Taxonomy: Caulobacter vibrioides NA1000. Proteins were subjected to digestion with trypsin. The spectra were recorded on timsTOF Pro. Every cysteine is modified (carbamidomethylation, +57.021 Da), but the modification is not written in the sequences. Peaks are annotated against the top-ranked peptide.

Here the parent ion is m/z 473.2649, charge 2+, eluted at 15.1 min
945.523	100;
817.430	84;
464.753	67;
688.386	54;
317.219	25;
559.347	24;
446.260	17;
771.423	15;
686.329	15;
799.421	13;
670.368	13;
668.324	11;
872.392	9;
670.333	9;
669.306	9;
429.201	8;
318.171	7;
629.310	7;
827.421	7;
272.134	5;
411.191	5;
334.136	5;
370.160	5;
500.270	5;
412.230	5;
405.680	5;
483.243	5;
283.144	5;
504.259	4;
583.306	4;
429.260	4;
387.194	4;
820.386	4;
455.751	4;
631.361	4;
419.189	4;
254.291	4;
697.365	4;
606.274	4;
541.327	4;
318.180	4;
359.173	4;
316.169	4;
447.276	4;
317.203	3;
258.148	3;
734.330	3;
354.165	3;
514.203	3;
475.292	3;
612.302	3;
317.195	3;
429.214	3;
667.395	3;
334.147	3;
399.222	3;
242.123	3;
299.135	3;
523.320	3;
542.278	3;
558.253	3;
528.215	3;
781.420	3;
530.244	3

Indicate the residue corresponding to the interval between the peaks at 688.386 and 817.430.
The gap amounts to 129.044; the matching residue is glutamate (E) at residue mass 129.043.

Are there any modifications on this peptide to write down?
None to report.

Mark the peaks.
317.219 (y3), 446.260 (y4), 559.347 (y5), 688.386 (y6), 817.430 (y7), 258.148 (b2), 387.194 (b3), 500.270 (b4), 629.310 (b5), 686.329 (b6), 799.421 (b7), 541.327 (y5-H2O), 670.368 (y6-H2O), 370.160 (b3-NH3), 483.243 (b4-NH3), 242.123 (b4-NH3++), 668.324 (b6-H2O), 669.306 (b6-NH3), 781.420 (b7-H2O), 771.423 (a7), 464.753 (precursor-NH3++), 945.523 (precursor), 429.201 (internal EIEG)

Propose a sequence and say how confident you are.
KEEIEGLK
Conf.: 99%

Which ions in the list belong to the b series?
b2, b3, b4, b5, b6 and b7.

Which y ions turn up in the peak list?
y3, y4, y5, y6 and y7.